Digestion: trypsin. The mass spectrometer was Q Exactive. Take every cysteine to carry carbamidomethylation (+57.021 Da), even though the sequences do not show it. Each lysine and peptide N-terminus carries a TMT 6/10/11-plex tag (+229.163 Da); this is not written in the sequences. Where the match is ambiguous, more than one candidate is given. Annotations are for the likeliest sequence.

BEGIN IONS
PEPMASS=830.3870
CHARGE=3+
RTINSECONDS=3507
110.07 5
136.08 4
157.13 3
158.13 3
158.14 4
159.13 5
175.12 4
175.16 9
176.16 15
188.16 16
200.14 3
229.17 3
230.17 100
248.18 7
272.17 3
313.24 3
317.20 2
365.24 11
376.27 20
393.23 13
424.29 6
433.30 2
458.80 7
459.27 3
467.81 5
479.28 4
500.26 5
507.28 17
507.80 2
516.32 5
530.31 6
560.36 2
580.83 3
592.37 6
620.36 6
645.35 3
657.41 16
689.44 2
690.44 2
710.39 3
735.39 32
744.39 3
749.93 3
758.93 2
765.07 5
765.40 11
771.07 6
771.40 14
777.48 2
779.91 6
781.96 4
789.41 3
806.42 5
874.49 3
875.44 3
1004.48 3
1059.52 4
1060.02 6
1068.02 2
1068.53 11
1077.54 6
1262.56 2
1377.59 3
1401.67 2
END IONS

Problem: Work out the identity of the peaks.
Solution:
y1 +K: 376.27
y3(2+) +NK: 424.29
b1 +Y: 393.23
b2 +N: 507.28
b3 +L: 620.36
b4 +D: 735.39
b5 +A: 806.42
y4-H3PO4(2+): 458.80
y5-H3PO4(2+): 516.32
y6-H3PO4(2+): 580.83
y7-H3PO4(2+): 645.35
b6-H3PO4: 875.44
b7-H3PO4: 1004.48
b9-H3PO4: 1262.56
b10-H3PO4: 1377.59
a1: 365.24
a2: 479.28
a3: 592.37
imm(Y): 136.08
whole tag: 230.17

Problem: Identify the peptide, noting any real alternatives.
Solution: YNLDAS(+79.97)EEEDS(+79.97)NKK
How sure: 99%

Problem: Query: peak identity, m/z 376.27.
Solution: Peak m/z 376.27 -> y1: the last residue (K), charge 1+.